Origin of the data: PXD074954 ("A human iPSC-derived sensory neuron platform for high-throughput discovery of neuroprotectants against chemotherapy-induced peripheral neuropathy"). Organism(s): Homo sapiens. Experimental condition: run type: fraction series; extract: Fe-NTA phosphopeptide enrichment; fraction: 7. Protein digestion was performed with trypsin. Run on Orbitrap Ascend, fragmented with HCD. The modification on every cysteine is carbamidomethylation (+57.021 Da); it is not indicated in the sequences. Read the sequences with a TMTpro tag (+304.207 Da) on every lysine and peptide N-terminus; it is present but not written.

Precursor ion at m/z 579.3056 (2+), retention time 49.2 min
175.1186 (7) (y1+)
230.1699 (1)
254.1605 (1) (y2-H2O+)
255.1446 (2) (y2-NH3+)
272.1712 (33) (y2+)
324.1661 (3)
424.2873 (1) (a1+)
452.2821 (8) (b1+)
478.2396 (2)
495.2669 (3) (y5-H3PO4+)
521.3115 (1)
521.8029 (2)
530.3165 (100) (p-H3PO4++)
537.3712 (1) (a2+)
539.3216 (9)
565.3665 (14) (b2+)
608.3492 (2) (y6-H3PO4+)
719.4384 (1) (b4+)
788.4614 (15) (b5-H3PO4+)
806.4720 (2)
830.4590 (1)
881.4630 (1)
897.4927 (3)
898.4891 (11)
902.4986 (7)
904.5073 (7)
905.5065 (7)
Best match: FLPGS(ph)PR
Confidence in the match: 99%
Other possibilities: n/a
Modifications: phosphorylation on S5
Monoisotopic mass: 1156.5967 Da
Backbone bonds with an ion: 5 of 6
Protein: Inositol 1,4,5-trisphosphate receptor-interacting protein-like 2 (ITPRIPL2, Q3MIP1)
Location: 74-80
Taxon: Homo sapiens
Measured neutral mass: 1156.597 Da